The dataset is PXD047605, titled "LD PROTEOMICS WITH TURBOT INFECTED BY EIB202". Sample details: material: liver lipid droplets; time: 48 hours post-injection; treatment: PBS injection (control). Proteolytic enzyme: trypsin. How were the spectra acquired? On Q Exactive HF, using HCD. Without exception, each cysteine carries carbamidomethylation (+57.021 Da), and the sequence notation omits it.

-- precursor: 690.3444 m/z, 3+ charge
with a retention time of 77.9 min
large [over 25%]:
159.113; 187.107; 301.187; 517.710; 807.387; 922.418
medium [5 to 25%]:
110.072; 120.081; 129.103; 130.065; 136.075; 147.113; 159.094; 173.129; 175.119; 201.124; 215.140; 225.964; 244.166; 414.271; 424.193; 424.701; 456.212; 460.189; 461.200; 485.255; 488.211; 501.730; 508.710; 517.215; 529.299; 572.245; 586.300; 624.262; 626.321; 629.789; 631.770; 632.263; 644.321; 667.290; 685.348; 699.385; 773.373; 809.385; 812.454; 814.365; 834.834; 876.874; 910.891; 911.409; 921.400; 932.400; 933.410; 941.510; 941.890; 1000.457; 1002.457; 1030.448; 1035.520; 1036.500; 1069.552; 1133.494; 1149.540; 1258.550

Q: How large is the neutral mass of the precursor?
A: Using (m/z − 1.00728) × 3, the mass is 2068.011 Da.

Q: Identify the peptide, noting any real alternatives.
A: KFDNPPDWQEILTYFR
P(correct): 99%

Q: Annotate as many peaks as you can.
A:
y5 699.39
b7 814.37
imm Y 136.08
y4 586.30
imm F 120.08
y7 941.51
imm W 159.09
y6 812.45
b4-NH3 488.21
b8 1000.46
y8 1069.55
y1 175.12
y3 485.26

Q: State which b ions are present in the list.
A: b7 and b8.

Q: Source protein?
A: ATP-binding cassette sub-family E member 1 (abce1, A0A8D3AZU0), residues 133 to 148; number of other genes with the same peptide: 1.

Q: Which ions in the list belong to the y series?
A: y1, y3, y4, y5, y6, y7 and y8.